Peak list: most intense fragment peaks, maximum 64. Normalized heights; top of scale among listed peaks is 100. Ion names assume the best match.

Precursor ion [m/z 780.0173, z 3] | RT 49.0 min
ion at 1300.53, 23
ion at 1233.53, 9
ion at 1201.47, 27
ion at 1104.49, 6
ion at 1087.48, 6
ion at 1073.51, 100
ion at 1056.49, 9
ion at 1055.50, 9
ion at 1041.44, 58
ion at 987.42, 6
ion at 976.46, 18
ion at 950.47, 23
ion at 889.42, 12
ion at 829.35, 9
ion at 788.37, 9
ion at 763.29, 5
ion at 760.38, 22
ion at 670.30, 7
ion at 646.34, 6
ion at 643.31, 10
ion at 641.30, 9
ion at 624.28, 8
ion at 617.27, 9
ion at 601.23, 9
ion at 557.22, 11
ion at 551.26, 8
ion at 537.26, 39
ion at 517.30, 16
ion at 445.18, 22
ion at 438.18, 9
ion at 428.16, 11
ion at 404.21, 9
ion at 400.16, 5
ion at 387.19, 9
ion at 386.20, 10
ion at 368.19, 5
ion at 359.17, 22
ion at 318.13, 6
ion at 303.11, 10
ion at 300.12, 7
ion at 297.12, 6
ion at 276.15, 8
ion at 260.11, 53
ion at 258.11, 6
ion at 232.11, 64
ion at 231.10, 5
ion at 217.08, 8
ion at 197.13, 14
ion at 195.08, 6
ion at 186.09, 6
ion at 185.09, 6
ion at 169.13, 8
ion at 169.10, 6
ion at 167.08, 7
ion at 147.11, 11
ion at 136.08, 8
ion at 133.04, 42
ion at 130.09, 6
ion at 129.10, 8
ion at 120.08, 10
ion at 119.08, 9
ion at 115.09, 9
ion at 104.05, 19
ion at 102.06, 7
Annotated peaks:
* 147.11 = y1
* 276.15 = y2
* 404.21 = y3
* 517.30 = y4
* 646.34 = y5
* 760.38 = y6
* 889.42 = y7
* 976.46 = y8
* 1073.51 = y9
* 537.26 = y9++
* 1233.53 = y10
* 617.27 = y10++
* 445.18 = b5
* 641.30 = b7
* 788.37 = b8
* 129.10 = y1-H2O
* 130.09 = y1-NH3
* 386.20 = y3-H2O
* 387.19 = y3-NH3
* 1055.50 = y9-H2O
* 1056.49 = y9-NH3
* 428.16 = b5-NH3
* 624.28 = b7-NH3
* 987.42 = b10-NH3
* 1087.48 = b11-H2O
* 115.09 = a2
* 167.08 = int. PS-H2O
* 169.13 = int. PV-CO
* 185.09 = int. PS
* 197.13 = int. PV
* 217.08 = int. SE
* 231.10 = int. ET
* 258.11 = int. QE
* 300.12 = int. SET-H2O
* 303.11 = int. MGN
* 318.13 = int. SET
* 368.19 = int. GNPV
* 400.16 = int. MGNP
* 557.22 = int. PSENE
* 670.30 = int. PSENEI
* 102.06 = imm E
* 104.05 = imm M
* 120.08 = imm F
* 133.04 = imm C(cam)
Proposed peptide: AAMGNPVFSETC[+57.0215]PSENEIQEK
Match probability: 0.99
PTMs: carbamidomethylation on C12; Monoisotopic mass: 2337.0253 Da; Bond coverage: 13 of 20; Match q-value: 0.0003; From protein: Glutathione S-transferase DHAR1, mitochondrial-like (LOC116296503, A0A6P8HYC5); Location: 210-230; Precursor neutral mass: 2337.030 Da
Probable second peptide in the scan: C[+57.0215]VVC[+57.0215]PDYDLC[+57.0215]MK (2+, m/z 780.32): b2 260.11, b3 359.17, y3 438.18, y4 551.26, y6 829.35, y8 1041.44, y9 1201.47, y10 1300.53

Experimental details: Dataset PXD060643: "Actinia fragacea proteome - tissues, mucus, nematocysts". The sample was prepared from Actinia fragacea. Sample conditions: material: nematocysts; extract: SDT buffer protein extract, trypsin digest. The peptides result from digestion with trypsin. Which instrument? Q Exactive HF.